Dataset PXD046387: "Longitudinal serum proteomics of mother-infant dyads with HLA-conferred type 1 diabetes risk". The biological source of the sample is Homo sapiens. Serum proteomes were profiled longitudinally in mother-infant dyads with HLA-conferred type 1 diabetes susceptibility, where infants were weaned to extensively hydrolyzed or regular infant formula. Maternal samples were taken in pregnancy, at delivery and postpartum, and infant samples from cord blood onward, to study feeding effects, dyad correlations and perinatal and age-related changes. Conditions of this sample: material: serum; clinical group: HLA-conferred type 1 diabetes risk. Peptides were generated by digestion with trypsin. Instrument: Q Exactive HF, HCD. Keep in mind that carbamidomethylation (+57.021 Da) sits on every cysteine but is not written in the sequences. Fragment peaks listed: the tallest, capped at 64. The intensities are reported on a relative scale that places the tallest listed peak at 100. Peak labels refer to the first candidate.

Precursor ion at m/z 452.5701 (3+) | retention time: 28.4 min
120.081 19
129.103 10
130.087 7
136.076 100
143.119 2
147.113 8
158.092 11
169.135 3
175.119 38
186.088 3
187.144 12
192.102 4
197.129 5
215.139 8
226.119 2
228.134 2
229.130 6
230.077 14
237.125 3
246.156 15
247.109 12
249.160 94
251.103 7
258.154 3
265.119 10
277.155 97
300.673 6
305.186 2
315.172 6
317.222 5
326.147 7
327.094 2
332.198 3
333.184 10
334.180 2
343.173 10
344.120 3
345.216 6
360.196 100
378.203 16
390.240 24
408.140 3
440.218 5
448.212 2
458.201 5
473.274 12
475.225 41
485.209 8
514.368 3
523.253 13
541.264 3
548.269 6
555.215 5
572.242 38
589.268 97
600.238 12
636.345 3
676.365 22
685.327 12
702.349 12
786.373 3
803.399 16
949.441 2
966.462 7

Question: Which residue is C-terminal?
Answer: R, arginine.

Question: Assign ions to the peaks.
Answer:
- y1+ +R, 175.119
- y2+ +A, 246.156
- y3+ +N, 360.196
- y4+ +D, 475.225
- y5+ +N, 589.268
- y6+ +L, 702.349
- y7+ +T, 803.399
- y8+ +Y, 966.462
- b2+ +IY, 277.155
- b3+ +L, 390.240
- y1-NH3+, 158.092
- y2-NH3+, 229.130
- y3-NH3+, 343.173
- y4-NH3+, 458.201
- y5-NH3+, 572.242
- y6-NH3+, 685.327
- y7-NH3+, 786.373
- y8-NH3+, 949.441
- b5-H2O+, 636.345
- a2+, 249.160
- internal-NA, 186.088
- internal-TL-CO, 187.144
- internal-TL-H2O, 197.129
- internal-TL, 215.139
- internal-LN, 228.134
- internal-ND, 230.077
- internal-YT-CO, 237.125
- internal-YT-H2O, 247.109
- internal-YT, 265.119
- internal-NDN, 344.120
- internal-LYT, 378.203
- internal-YLY, 440.218
- internal-YLYT, 541.264
- immonium Y, 136.076

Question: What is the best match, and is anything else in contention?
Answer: IYLYTLNDNAR [99%]

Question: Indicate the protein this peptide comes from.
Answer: Fibronectin (FN1, P02751), residues 1972 to 1982.

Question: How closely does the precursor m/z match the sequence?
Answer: The error is +0.3 ppm, given a calculated m/z of 452.5700.

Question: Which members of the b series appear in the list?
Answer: b2 and b3.

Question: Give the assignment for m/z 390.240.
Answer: The signal at m/z 390.240 corresponds to b3+, namely the first 3 residues (IYL), charge 1+.